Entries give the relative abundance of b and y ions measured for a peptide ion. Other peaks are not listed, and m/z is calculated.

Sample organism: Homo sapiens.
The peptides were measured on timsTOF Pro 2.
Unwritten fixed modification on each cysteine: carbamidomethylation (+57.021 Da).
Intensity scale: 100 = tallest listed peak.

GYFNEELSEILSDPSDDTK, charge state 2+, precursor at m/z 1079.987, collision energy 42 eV
1219.569	100 <y(11)>
662.299	98 <y(6)>
740.289	97 <b(6)>
940.405	97 <b(8)>
478.214	94 <y(4)>
864.358	94 <y(8)>
363.187	79 <y(3)>
1182.531	78 <b(10)>
1419.685	78 <y(13)>
482.203	71 <b(4)>
1069.447	71 <b(9)>
853.373	68 <b(7)>
1090.526	67 <y(10)>
777.326	65 <y(7)>
977.442	63 <y(9)>
1306.601	51 <y(12)>
611.246	44 <b(5)>
1295.615	16 <b(11)>

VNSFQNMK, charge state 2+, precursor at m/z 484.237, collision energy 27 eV
754.355	100 <y(6)>
868.398	55 <y(7)>
667.323	36 <y(5)>
392.196	22 <y(3)>
301.151	22 <b(3)>
520.255	22 <y(4)>
214.119	15 <b(2)>
278.153	11 <y(2)>
576.278	11 <b(5)>
690.321	6 <b(6)>

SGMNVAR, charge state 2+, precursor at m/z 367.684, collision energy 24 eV
459.267	100 <y(4)>
590.308	51 <y(5)>
647.329	43 <y(6)>
345.224	28 <y(3)>
246.156	9 <y(2)>
390.144	5 <b(4)>
489.213	3 <b(5)>
276.101	2 <b(3)>
560.250	2 <b(6)>

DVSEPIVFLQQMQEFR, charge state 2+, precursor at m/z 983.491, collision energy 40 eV
740.383	100 <b(7)>
431.177	92 <b(4)>
710.329	71 <y(5)>
838.388	71 <y(6)>
322.187	69 <y(2)>
579.289	59 <y(4)>
451.230	57 <y(3)>
1000.535	56 <b(9)>
887.451	49 <b(8)>
1079.530	47 <y(8)>
966.446	29 <y(7)>
1226.599	25 <y(9)>
528.230	24 <b(5)>
1128.594	11 <b(10)>

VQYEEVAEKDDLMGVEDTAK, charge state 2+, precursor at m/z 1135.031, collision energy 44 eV
948.431	100 <b(8)>
563.267	59 <y(5)>
434.225	56 <y(4)>
719.357	41 <y(7)>
819.388	41 <b(7)>
1191.553	30 <b(10)>

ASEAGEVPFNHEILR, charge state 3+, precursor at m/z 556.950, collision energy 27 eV
513.280	100 <y(8)^2+>
655.846	73 <y(11)^2+>
691.365	62 <y(12)^2+>
1025.553	26 <y(8)>
562.814	20 <y(9)^2+>
755.886	19 <y(13)^2+>
464.754	16 <y(7)^2+>
627.336	16 <y(10)^2+>
359.156	12 <b(4)>
288.119	12 <b(3)>
530.330	10 <y(4)>
799.402	10 <y(14)^2+>
545.220	9 <b(6)>
401.287	9 <y(3)>
781.432	7 <y(6)>
928.500	7 <y(7)>
667.389	7 <y(5)>
1310.685	5 <y(11)>
288.203	5 <y(2)>
747.865	4 <b(14)^2+>
1124.621	3 <y(9)>
1002.453	1 <b(10)>

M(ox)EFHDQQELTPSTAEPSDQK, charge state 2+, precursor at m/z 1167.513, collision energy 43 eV
574.283	100 <y(5)>
1160.543	98 <y(11)>
561.213	90 <b(4)>
1372.584	87 <b(11)>
932.357	81 <b(7)>
1061.399	79 <b(8)>
1174.483	61 <b(9)>
676.240	60 <b(5)>
774.363	54 <y(7)>
1059.495	42 <y(10)>
1275.531	42 <b(10)>
1459.616	15 <b(12)>

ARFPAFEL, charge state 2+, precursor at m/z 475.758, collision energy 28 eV
543.304	100 <b(5)>
690.372	72 <b(6)>
819.415	24 <b(7)>
472.267	21 <b(4)>
576.303	16 <y(5)>
408.213	12 <y(3)>
228.146	11 <b(2)>
375.214	10 <b(3)>

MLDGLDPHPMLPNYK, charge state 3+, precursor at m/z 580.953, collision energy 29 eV
748.864	100 <y(13)^2+>
805.406	78 <y(14)^2+>
862.449	77 <y(7)>
500.258	40 <y(8)^2+>
521.272	36 <y(4)>
548.784	29 <y(9)^2+>
431.728	25 <y(7)^2+>
691.350	23 <y(12)^2+>
530.264	18 <b(5)>
245.132	17 <b(2)>
360.159	16 <b(3)>
1211.588	16 <y(10)>
645.291	15 <b(6)>
1096.561	15 <y(9)>
634.356	14 <y(5)>
716.342	14 <b(13)^2+>
765.396	13 <y(6)>
606.298	13 <y(10)^2+>
310.176	13 <y(2)>
424.219	12 <y(3)>
742.344	11 <b(7)>
417.180	10 <b(4)>
976.456	10 <b(9)>
662.840	8 <y(11)^2+>
999.508	6 <y(8)>